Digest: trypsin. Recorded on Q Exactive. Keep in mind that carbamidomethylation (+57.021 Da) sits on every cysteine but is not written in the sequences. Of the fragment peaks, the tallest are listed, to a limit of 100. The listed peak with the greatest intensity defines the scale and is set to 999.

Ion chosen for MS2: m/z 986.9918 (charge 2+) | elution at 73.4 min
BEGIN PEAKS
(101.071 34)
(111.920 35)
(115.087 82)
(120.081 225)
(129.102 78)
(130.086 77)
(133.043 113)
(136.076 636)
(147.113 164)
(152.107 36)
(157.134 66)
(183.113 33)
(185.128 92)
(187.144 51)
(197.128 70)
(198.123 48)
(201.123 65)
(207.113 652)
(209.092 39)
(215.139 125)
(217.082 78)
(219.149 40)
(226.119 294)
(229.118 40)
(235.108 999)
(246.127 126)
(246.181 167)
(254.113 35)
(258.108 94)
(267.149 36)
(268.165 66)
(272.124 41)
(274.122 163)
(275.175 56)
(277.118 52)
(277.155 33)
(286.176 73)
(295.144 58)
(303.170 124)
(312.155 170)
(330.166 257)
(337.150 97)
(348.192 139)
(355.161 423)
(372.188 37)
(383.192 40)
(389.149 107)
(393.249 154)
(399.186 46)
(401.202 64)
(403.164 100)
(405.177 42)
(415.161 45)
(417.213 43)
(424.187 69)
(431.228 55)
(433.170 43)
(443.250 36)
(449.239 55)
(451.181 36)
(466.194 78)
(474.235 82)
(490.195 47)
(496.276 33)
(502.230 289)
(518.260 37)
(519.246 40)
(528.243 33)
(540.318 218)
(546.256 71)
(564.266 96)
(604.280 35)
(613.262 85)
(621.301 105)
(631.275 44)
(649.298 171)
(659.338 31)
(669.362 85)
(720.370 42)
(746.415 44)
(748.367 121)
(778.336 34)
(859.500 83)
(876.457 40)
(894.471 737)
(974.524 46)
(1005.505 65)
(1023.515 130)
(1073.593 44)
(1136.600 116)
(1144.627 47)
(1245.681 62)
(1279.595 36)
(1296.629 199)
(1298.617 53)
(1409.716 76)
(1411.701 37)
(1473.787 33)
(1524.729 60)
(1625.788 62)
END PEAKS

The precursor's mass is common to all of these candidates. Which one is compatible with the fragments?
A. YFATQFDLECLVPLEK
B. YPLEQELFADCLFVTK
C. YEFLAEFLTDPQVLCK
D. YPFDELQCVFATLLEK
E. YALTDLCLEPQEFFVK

The answer is E, YALTDLCLEPQEFFVK. Matching b and y ions: 1 for A, 1 for B, 1 for C, 1 for D and 16 for E.

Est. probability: 99%
Annotation: [(101.071, "immonium Q"), (120.081, "immonium F"), (129.102, "y1-H2O"), (130.086, "y1-NH3"), (133.043, "immonium C(cam)"), (136.076, "immonium Y"), (147.113, "y1"), (157.134, "int(AL-CO)"), (185.128, "int(AL)"), (187.144, "int(LT-CO)"), (197.128, "int(LT-H2O)"), (198.123, "int(PQ-CO)"), (201.123, "int(DL-CO)"), (207.113, "a2"), (215.139, "int(LT)"), (217.082, "int(TD)"), (226.119, "int(PQ)"), (229.118, "int(DL)"), (235.108, "b2"), (246.127, "int(LC-CO)"), (246.181, "y2"), (258.108, "int(QE)"), (267.149, "int(FF-CO)"), (268.165, "int(ALT-H2O)"), (274.122, "int(LC)"), (277.118, "int(EF)"), (286.176, "int(ALT)"), (295.144, "int(FF)"), (312.155, "int(LTD-H2O)"), (330.166, "int(LTD)"), (337.150, "int(EPQ-H2O)"), (348.192, "b3"), (355.161, "int(EPQ)"), (389.149, "int(DLC)"), (393.249, "y3"), (401.202, "int(ALTD)"), (403.164, "int(CLE)"), (405.177, "int(QEF)"), (424.187, "int(EFF)"), (431.228, "b4-H2O"), (443.250, "int(LTDL)"), (449.239, "b4"), (490.195, "int(TDLC)"), (502.230, "int(DLCL)"), (540.318, "y4"), (546.256, "b5-H2O"), (564.266, "b5"), (649.298, "int(PQEFF)"), (659.338, "b6-H2O"), (669.362, "y5"), (748.367, "int(PQEFFV)"), (876.457, "y7-H2O"), (894.471, "y7"), (1005.505, "y8-H2O"), (1023.515, "y8"), (1136.600, "y9"), (1279.595, "y10-NH3"), (1296.629, "y10"), (1409.716, "y11"), (1524.729, "y12"), (1625.788, "y13")]